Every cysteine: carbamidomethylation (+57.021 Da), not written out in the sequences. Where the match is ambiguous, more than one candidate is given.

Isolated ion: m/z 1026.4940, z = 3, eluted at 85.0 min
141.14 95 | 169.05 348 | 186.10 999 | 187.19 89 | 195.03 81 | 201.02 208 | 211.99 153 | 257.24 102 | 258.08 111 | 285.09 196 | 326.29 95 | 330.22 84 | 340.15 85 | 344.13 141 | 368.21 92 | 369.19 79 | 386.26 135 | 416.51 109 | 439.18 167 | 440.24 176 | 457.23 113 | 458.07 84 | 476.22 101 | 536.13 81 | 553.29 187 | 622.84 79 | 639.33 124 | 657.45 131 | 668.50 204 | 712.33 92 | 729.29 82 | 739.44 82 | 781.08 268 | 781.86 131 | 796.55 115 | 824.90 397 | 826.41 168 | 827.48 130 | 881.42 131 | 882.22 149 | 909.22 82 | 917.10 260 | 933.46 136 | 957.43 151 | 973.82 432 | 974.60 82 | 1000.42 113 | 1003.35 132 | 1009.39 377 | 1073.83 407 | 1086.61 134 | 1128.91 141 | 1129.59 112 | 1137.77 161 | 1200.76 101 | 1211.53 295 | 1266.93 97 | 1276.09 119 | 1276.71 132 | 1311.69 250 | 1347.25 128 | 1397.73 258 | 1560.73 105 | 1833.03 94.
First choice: GQVTAAEFQEALANSPYTLEMSADHIQR
Chance of being right: 0.99
Mods: none
Elemental formula: C132H205N37O46S
Calculated monoisotopic mass: 3076.4560 Da
Mass error: +1.4 ppm
Share of listed intensity explained: 55%
Bonds covered: 18 of 27
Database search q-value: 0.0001
Neutral mass: 3076.460 Da
Order not fixed by the main ion series: G1-Q2, N14-S15, P16-L19, A23-D24, H25-R28
Annotated peaks: [(169.05, "b2-NH3"), (186.10, "b2"), (257.24, "a3"), (285.09, "b3"), (368.21, "b4-H2O"), (386.26, "b4"), (439.18, "b5-H2O"), (440.24, "b5-NH3"), (457.23, "b5"), (553.29, "y4"), (639.33, "b7-H2O"), (657.45, "b7"), (739.44, "y6"), (781.08, "y13++"), (826.41, "y7"), (881.42, "y15++"), (917.10, "y16++"), (957.43, "y8"), (973.82, "y17++"), (1009.39, "y18++"), (1073.83, "y19++"), (1086.61, "y9"), (1137.77, "y20++"), (1211.53, "y21++"), (1276.09, "y22++"), (1560.73, "y13")]

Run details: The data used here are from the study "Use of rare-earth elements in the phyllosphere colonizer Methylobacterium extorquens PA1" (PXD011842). Sample species: Methylorubrum extorquens PA1. Sample details: strain: PA1; material: bacterial cells; setting: in planta (Arabidopsis thaliana phyllosphere). Digest: trypsin. Instrument used: Orbitrap Fusion. Fragmentation used: HCD. Fragment tolerance: 0.5 m/z.